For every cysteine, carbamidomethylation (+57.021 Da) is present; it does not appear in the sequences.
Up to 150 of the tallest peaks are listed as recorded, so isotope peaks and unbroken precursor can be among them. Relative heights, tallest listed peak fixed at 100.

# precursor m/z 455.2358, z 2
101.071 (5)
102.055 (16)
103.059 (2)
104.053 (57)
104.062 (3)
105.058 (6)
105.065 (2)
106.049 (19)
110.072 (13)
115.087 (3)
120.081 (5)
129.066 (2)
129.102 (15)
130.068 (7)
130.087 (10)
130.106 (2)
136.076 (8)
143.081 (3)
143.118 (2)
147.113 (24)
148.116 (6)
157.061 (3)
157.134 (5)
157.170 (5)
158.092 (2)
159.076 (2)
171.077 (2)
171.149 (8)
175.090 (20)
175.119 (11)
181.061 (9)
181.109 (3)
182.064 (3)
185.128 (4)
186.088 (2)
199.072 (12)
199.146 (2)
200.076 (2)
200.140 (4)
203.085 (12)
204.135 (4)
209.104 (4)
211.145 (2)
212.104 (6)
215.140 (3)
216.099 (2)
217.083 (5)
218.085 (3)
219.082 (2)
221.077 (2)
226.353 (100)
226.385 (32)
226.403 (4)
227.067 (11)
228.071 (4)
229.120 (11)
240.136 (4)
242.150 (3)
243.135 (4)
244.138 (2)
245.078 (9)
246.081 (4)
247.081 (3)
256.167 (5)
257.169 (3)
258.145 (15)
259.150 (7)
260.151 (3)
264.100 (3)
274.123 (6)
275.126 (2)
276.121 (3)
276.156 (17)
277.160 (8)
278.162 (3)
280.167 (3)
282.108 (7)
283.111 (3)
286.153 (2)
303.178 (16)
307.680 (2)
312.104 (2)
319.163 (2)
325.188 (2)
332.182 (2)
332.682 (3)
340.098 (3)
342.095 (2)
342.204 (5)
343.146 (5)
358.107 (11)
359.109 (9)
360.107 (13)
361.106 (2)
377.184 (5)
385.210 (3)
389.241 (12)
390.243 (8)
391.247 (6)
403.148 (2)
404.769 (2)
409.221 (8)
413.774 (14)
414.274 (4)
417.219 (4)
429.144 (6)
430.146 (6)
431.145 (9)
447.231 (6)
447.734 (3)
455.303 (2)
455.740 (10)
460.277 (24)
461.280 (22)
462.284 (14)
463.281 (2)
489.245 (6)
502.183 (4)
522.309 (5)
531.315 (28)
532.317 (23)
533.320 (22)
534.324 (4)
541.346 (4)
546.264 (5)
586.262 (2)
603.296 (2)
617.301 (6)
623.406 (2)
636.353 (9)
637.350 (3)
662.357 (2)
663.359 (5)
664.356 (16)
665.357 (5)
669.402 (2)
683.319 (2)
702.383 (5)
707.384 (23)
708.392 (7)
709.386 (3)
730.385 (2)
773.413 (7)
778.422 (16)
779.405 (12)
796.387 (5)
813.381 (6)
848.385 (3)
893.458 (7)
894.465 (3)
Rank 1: MAANLYAR - 0.90
PTMs: none; Elemental formula: C39H64N12O11S; Cleavages seen: 6 of 7; Protein: Coatomer subunit beta (COPB1, P53618); Location: 891-898; Organism: Homo sapiens; Specificity: one end was not made by the enzyme; Stretches of unproven order: Y6-A7
Identified fragments:
m/z 104.05: Imm-M
m/z 105.06: Imm-M isotope
m/z 136.08: Imm-Y
m/z 158.09: y1-NH3+
m/z 175.09: a2+
m/z 175.12: y1+
m/z 203.09: b2+
m/z 274.12: b3+
m/z 275.13: b3+ isotope
m/z 409.22: y3+
m/z 522.31: y4+
m/z 636.35: y5+
m/z 707.38: y6+
m/z 708.39: y6+ isotope
m/z 778.42: y7+

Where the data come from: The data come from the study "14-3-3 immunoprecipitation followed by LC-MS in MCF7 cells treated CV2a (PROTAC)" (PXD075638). Material from Homo sapiens was analysed. Sample conditions: strain: MCF7; material: cells; extract: pan-14-3-3 immunoprecipitation. Protease for the digest: trypsin. The fragmentation method was HCD, and the measurements were made on Orbitrap Exploris 480.